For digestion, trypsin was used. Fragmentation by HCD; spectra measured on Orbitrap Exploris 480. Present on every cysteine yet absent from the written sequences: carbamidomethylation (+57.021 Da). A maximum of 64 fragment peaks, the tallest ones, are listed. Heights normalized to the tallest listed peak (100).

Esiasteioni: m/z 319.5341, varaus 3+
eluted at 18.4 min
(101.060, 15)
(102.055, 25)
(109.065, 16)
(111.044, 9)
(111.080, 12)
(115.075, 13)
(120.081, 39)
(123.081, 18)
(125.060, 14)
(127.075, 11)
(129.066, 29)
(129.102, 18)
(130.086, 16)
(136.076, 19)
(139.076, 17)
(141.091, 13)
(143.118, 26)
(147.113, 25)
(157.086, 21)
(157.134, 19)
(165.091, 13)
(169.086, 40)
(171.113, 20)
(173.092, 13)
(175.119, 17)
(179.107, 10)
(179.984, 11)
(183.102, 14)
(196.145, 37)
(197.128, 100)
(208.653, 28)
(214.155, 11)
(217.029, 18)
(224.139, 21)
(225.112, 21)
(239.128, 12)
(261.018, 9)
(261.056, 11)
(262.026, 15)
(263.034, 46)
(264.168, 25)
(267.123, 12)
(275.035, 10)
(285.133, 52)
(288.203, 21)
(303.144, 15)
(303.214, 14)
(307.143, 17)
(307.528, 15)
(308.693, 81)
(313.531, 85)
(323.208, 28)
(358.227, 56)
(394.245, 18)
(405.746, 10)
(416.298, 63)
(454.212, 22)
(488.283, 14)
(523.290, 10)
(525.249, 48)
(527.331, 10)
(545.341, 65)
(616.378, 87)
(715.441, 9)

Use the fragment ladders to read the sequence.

For precursor m/z 319.5341 and charge 3+: neutral mass 955.580 Da.

y series, read from the C-terminus, starting from water plus a proton (19.018):
y1 147.113: +128.095 = K
y2 303.214: +156.101 = R
y3 416.298: +113.084 = L/I
y4 545.341: +129.043 = E
y5 616.378: +71.037 = A
y6 715.441: +99.063 = V
The whole peptide (MH+) lies 241.15 above the last y ion, matching possibly L/I + Q (order not shown)

So far the sequence reads {241.15}VAELRK, with masses in place of the unread parts. L stands for leucine or isoleucine, which have the same mass.

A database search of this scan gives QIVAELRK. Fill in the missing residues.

241.15 Da is QI, whose residues add up to 241.143.
Whole peptide: calculated 955.581 Da, measured 955.580.

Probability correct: 99%
What each peak is:
102.055  imm(E)
129.102  y1-H2O+
130.086  y1-NH3+
143.118  VA-CO internal
147.113  y1+
171.113  VA internal
208.653  y3++
214.155  a2+
224.139  b2-H2O+
264.168  y4-H2O++
303.214  y2+
308.693  y5++
313.531  precursor-H2O+++
323.208  b3-H2O+
358.227  y6++
394.245  b4-H2O+
405.746  b7++
416.298  y3+
523.290  b5-H2O+
527.331  y4-H2O+
545.341  y4+
616.378  y5+
715.441  y6+